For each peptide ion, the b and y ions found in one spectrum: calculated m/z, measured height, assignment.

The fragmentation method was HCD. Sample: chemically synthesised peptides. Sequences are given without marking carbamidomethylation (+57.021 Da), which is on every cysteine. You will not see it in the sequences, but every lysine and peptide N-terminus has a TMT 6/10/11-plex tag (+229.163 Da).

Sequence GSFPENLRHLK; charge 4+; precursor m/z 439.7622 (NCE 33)
287.192[0.06](b1)  313.713[0.04](y3²⁺)  337.220[0.03](y6³⁺)  374.224[0.87](b2)
376.276[0.35](y1)  391.764[0.06](y4²⁺)  412.586[0.37](y8³⁺)  448.306[0.17](y5²⁺)
489.360[0.11](y2)  505.327[0.79](y6²⁺)  521.292[1.00](b3)  569.848[0.76](y7²⁺)
618.375[0.72](y8²⁺)  626.419[0.08](y3)  634.341[0.05](b9²⁺)  747.387[0.05](b5)

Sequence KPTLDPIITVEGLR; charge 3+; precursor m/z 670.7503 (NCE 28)
175.119[0.02](y1)  294.218[0.06](b1²⁺)  345.224[0.04](y3)  393.268[0.01](b3²⁺)
449.810[0.03](b4²⁺)  499.306[0.02](y9²⁺)  507.323[1.00](b5²⁺)  555.850[0.02](b6²⁺)
587.428[0.03](b1)  612.392[0.06](b7²⁺)  668.934[0.04](b8²⁺)  674.383[0.03](y6)
712.411[0.01](y13²⁺)  719.458[0.02](b9²⁺)  787.467[0.02](y7)  833.513[0.02](b11²⁺)
862.024[0.01](b12²⁺)  997.604[0.20](y9)  1013.640[0.01](b5)

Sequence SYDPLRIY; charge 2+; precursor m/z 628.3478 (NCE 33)
182.081[0.01](y1)  295.165[0.02](y2)  317.202[0.03](b1)  480.266[0.02](b2)
481.269[0.14](b6²⁺)  537.811[0.03](b7²⁺)  595.292[1.00](b3)  661.403[0.89](y5)
692.345[0.03](b4)  805.429[0.03](b5)  939.493[0.01](y7)

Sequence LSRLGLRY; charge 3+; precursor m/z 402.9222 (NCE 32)
182.081[0.10](y1)  226.137[0.02](y3²⁺)  293.697[0.37](b3²⁺)  311.190[0.02](y5²⁺)
338.182[0.07](y2)  343.254[0.35](b1)  378.750[0.22](b5²⁺)  389.240[0.04](y6²⁺)
430.286[0.24](b2)  432.756[0.15](y7²⁺)  435.292[0.30](b6²⁺)  451.266[0.13](y3)
508.288[1.00](y4)  513.343[0.03](b7²⁺)  621.372[0.53](y5)  756.493[0.02](b5)

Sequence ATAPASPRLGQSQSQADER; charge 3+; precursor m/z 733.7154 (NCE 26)
175.119[0.26](y1)  301.207[0.14](b1)  304.162[1.00](y2)  402.255[0.11](b2)
419.188[0.03](y3)  473.292[0.22](b3)  490.226[0.03](y4)  491.288[0.07](b8²⁺)
570.345[0.01](b4)  576.340[0.01](b10²⁺)  618.284[0.02](y5)  640.370[0.06](b11²⁺)
641.382[0.11](b5)  683.886[0.04](b12²⁺)  705.316[0.05](y6)  728.414[0.24](b6)
736.366[0.03](y13²⁺)  747.915[0.08](b13²⁺)  791.431[0.07](b14²⁺)  833.375[0.03](y7)
855.460[0.12](b15²⁺)  863.927[0.15](y16²⁺)  890.979[0.07](b16²⁺)  899.446[0.07](y17²⁺)
920.407[0.07](y8)  948.492[0.91](b17²⁺)  949.969[0.14](y18²⁺)  1013.014[0.15](b18²⁺)
1048.465[0.02](y9)  1105.487[0.11](y10)  1218.571[0.07](y11)

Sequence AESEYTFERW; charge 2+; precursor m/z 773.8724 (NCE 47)
205.097[0.09](y1)  301.207[0.32](b1)  361.198[0.14](y2)  430.250[0.45](b2)
517.282[0.40](b3)  637.309[0.04](y4)  646.325[1.00](b4)  809.388[0.38](b5)
901.420[0.04](y6)  910.436[0.11](b6)  1186.547[0.06](b8)

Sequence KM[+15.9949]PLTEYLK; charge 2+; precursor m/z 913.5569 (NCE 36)
376.276[0.80](y1)  489.360[0.31](y2)  587.428[1.00](b1)  587.849[0.03](b6²⁺)
652.423[0.40](y3)  669.381[0.03](b7²⁺)  725.923[0.01](b8²⁺)  734.464[0.13](b2)
781.466[0.21](y4)  944.600[0.03](b4)  995.597[0.04](y6)  1045.648[0.03](b5)
1092.650[0.66](y7)  1174.691[0.06](b6)  1239.686[0.04](y8)  1337.754[0.04](b7)
1450.838[0.05](b8)

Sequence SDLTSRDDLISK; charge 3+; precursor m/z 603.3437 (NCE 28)
317.202[0.01](b1)  376.276[0.08](y1)  432.229[0.20](b2)  445.251[0.07](b6²⁺)
463.308[0.20](y2)  502.764[0.14](b7²⁺)  545.313[0.03](b3)  560.278[1.00](b8²⁺)
576.392[0.13](y3)  616.820[0.11](b9²⁺)  646.361[0.03](b4)  673.362[0.06](b10²⁺)
688.901[0.34](y10²⁺)  716.878[0.03](b11²⁺)  733.393[0.02](b5)  746.414[0.03](y11²⁺)
804.503[0.04](y5)  919.530[0.03](y6)

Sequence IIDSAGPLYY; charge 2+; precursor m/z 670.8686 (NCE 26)
182.081[0.04](y1)  343.254[0.01](b1)  345.145[0.27](y2)  456.338[0.03](b2)
555.281[0.04](y4)  571.365[0.05](b3)  612.303[0.02](y5)  658.397[0.05](b4)
729.434[0.16](b5)  786.456[0.81](b6)  883.509[0.03](b7)  996.593[1.00](b8)
1159.656[0.05](b9)

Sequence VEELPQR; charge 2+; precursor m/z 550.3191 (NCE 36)
175.119[0.55](y1)  303.178[0.02](y2)  329.239[0.21](b1)  400.230[0.20](y3)
458.281[0.24](b2)  513.314[0.44](y4)  587.324[1.00](b3)  642.357[0.20](y5)
700.408[1.00](b4)  771.400[0.28](y6)  797.461[0.04](b5)  925.519[0.19](b6)

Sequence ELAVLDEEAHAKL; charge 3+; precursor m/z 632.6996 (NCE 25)
349.232[1.00](y4²⁺)  384.750[0.52](y5²⁺)  449.271[0.19](y6²⁺)  489.360[0.64](y2)
513.793[0.65](y7²⁺)  543.334[0.10](b3)  560.397[0.99](y3)  571.306[0.08](y8²⁺)
627.848[0.07](y9²⁺)  642.402[0.40](b4)  668.851[0.89](b10²⁺)  697.456[0.59](y4)
704.370[0.75](b11²⁺)  755.486[0.22](b5)  768.493[0.13](y5)  870.513[0.59](b6)
999.556[0.18](b7)  1128.599[0.20](b8)  1199.636[0.47](b9)

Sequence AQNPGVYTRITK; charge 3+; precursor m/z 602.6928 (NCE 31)
301.207[0.50](b1)  376.276[0.50](y1)  429.266[0.38](b2)  477.323[0.75](y2)
543.309[1.00](b3)  590.407[0.88](y3)  608.835[0.62](b9²⁺)  632.385[1.00](y9²⁺)
689.406[0.50](y10²⁺)  697.383[0.62](b5)  715.901[0.12](b11²⁺)  753.435[0.88](y11²⁺)
796.451[1.00](b6)  959.515[0.25](b7)

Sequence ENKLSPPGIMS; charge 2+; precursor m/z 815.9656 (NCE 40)
237.090[0.07](y2)  359.213[0.13](b1)  473.256[0.07](b2)  504.249[0.13](y5)
515.818[1.00](b5²⁺)  564.345[0.16](b6²⁺)  601.301[0.51](y6)  612.871[0.05](b7²⁺)
641.382[0.91](b8²⁺)  697.924[0.15](b9²⁺)  763.444[0.03](b10²⁺)  830.514[0.30](b3)
943.598[0.26](b4)  1030.630[0.32](b5)  1281.757[0.04](b8)